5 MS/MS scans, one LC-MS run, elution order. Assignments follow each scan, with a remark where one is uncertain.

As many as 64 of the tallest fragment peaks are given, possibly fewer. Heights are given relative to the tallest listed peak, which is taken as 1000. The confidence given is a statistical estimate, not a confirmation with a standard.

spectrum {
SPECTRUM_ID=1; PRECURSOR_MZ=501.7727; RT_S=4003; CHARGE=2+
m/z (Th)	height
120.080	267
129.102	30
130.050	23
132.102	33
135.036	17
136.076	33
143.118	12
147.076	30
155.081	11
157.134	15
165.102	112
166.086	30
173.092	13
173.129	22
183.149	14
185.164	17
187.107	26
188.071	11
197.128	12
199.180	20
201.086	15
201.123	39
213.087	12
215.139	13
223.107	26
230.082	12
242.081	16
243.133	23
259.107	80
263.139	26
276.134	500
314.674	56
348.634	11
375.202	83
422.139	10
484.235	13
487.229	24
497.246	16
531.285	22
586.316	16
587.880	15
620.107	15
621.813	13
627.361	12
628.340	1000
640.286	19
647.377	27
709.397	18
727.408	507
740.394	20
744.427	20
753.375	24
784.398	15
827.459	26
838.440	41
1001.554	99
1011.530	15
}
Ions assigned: {"y1 +L": 132.10, "y5": 531.29, "y6 +P": 628.34, "y6++": 314.67, "y7 +V": 727.41, "b2 +FQ": 276.13, "b3 +V": 375.20, "y2-H2O": 243.13, "y7-H2O": 709.40, "y8-NH3": 838.44, "b2-NH3": 259.11, "internal-PG": 155.08, "internal-VP": 197.13, "internal-PGRGE": 497.25, "imm F": 120.08}
Best match: FQVPGRGEL, good
Molecular formula: C45H71N13O13 | Calculated mass: 1001.5294 Da | Intensity explained: 73% | Organism: Homo sapiens | Neutral mass: 1001.531 Da

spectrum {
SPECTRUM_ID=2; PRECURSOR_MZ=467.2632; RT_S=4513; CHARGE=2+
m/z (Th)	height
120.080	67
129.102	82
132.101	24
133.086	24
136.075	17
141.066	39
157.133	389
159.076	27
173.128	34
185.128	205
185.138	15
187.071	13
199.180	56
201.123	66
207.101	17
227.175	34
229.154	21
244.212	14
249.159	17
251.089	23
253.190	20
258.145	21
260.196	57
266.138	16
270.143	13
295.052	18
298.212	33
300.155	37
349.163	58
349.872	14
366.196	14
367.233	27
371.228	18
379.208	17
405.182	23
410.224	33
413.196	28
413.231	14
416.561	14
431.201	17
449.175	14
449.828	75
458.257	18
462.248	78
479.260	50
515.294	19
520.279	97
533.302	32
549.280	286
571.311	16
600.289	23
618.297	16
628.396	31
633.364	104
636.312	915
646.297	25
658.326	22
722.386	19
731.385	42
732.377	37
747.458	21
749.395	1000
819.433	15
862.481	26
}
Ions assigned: {"y3 +ARC": 349.16, "y4 +L": 462.25, "y5 +S": 549.28, "y6 +S": 636.31, "y7 +L": 749.40, "y8 +L": 862.48, "b2 +AL": 185.13, "b3 +L": 298.21, "y5-H2O++": 266.14, "y6-H2O": 618.30, "y7-H2O": 731.39, "y7-H2O++": 366.20, "b4-H2O": 367.23, "a2": 157.13, "prec-H2O++": 458.26, "internal-LS-CO": 173.13, "internal-LL-CO": 199.18, "internal-LS": 201.12, "internal-LL": 227.18}
Best match: ALLSSLARC, good
Molecular formula: C39H72N12O12S | Calculated mass: 932.5113 Da | Intensity explained: 71% | Organism: Homo sapiens | Neutral mass: 932.512 Da

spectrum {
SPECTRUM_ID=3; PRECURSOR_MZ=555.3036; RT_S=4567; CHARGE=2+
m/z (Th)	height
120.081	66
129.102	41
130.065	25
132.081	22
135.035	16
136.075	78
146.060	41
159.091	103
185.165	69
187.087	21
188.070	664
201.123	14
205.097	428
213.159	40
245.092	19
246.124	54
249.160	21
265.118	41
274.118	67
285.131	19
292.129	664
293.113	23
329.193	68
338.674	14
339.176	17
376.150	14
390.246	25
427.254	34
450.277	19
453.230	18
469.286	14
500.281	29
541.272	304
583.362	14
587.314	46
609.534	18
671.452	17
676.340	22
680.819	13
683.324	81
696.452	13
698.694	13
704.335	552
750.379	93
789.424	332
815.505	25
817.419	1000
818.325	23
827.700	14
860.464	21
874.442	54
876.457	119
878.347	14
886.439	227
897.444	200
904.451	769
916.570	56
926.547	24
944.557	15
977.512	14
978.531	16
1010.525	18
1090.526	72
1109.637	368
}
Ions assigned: {"y4": 500.28, "y5 +S": 587.31, "y6 +Y": 750.38, "y7 +F": 897.44, "y8 +L": 1010.53, "b2 +VL": 213.16, "a2": 185.17, "imm F": 120.08, "imm Y": 136.08}
Best match: VLFYSPREV, good
Molecular formula: C53H80N12O14 | Calculated mass: 1108.5917 Da | Intensity explained: 9% | Organism: Homo sapiens | Neutral mass: 1108.593 Da

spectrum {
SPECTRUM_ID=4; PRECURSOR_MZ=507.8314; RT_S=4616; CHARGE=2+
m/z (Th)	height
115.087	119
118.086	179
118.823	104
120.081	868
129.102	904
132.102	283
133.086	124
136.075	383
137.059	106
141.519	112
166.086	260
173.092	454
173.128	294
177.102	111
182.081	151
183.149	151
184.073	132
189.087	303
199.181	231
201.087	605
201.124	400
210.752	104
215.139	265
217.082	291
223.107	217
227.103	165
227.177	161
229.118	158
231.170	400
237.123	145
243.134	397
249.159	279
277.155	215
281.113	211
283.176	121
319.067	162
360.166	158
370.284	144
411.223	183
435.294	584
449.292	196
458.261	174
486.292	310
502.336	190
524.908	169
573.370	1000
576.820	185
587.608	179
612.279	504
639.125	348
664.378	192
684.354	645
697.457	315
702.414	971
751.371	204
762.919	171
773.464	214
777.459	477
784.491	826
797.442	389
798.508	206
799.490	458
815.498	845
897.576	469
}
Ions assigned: {"y1 +V": 118.09, "y2 +L": 231.17, "b3 +KLK": 370.28, "b6 +DIV": 697.46, "b7 +S": 784.49, "b8 +L": 897.58, "b8++": 449.29}
Best match: KLKDIVSLV, tentative; or KLKTVDVIV, speculative
The fragments do not clearly separate these candidates.
Neutral mass: 1013.648 Da

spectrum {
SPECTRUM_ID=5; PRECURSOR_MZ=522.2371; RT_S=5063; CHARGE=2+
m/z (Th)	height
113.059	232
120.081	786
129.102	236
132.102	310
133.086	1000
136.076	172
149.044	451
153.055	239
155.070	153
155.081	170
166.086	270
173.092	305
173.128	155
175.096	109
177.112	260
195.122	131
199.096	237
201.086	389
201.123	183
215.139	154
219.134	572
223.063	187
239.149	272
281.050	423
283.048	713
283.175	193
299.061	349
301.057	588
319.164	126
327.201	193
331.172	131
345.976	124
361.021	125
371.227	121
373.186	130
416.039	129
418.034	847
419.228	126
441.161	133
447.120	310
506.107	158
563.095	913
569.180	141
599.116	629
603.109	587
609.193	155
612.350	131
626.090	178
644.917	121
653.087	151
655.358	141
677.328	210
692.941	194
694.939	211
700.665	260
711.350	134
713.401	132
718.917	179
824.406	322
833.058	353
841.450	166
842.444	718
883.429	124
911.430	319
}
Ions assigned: none made
Best match: unknown
Neutral mass: 1042.460 Da

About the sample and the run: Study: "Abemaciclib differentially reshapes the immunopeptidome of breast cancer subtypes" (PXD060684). The sample was obtained from Homo sapiens. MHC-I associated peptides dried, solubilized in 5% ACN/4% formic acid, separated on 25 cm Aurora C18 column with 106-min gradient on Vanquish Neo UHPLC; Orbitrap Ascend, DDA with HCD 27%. Enzyme field: none; sample not digested. The mass spectrometer used for acquisition was LTQ FT.